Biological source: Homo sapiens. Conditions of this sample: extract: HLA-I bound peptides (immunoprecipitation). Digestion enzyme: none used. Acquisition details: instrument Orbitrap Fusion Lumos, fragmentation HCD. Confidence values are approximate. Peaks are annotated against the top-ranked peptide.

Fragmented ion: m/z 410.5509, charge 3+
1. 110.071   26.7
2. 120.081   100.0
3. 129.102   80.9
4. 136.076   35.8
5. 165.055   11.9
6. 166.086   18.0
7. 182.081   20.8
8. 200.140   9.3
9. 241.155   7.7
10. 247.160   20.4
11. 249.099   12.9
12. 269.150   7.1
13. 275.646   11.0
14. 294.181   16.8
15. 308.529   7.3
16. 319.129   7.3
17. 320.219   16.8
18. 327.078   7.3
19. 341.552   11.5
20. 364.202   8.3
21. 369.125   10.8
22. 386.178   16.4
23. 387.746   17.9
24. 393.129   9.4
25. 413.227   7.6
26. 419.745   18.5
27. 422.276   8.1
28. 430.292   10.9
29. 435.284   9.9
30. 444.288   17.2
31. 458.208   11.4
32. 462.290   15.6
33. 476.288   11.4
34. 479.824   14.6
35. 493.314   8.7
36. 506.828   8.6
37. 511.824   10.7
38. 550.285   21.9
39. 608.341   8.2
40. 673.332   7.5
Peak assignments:
166.086 y1
294.181 y2
422.276 y3
493.314 y4
247.160 y4++
608.341 y5
476.288 y4-NH3
458.208 b4-NH3
673.332 b6-CH4SO
120.081 immonium F
Candidate peptides:
1. KM[+15.9949]AQFDAKKF 99%
Mods: oxidation on M2; Chemical formula: C56H88N14O15S; Error: +2.8 ppm; Matched intensity: 31%; Backbone bonds with an ion: 5 of 9; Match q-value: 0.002; Protein: Elongation factor 1-gamma (EEF1G, P26641); Neutral mass: 1228.631 Da; Stretches of unproven order: K1-F5